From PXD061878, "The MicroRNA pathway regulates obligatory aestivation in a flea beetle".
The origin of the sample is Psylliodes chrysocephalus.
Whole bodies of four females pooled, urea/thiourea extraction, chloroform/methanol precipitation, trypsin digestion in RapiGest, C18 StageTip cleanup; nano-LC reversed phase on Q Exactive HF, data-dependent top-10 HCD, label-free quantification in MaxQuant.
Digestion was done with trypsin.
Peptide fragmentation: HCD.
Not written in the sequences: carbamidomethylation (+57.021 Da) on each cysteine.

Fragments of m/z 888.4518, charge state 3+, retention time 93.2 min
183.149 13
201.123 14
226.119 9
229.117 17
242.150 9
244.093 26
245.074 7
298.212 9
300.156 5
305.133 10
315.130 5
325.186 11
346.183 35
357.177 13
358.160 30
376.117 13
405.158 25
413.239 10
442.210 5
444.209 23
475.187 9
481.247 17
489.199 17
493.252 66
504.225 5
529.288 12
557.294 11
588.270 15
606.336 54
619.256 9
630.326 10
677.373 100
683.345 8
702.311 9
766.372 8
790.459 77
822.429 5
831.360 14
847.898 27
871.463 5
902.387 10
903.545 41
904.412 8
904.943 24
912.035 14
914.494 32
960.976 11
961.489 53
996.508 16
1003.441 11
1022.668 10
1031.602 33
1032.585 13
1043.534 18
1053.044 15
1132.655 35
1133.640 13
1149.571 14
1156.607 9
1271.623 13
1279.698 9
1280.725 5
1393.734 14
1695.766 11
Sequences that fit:
  LDEMVNEATGPINFTQLLALFGNR, probability 0.99
Modified residues: none
Calculated monoisotopic mass: 2662.3425 Da
Error: -3.3 ppm
Explained intensity: 56%
Bond coverage: 17 of 23
Termini: one end was not made by the enzyme
Assignments: 346.18: y3, 493.25: y4, 606.34: y5, 677.37: y6, 790.46: y7, 903.55: y8, 1031.60: y9, 1132.66: y10, 1279.70: y11, 229.12: b2, 358.16: b3, 489.20: b4, 588.27: b5, 702.31: b6, 831.36: b7, 902.39: b8, 1003.44: b9, 201.12: a2, 242.15: internal QL, 244.09: internal NE, 298.21: internal LLA, 315.13: internal NEA, 325.19: internal PIN, 376.12: internal DEM, 475.19: internal DEMV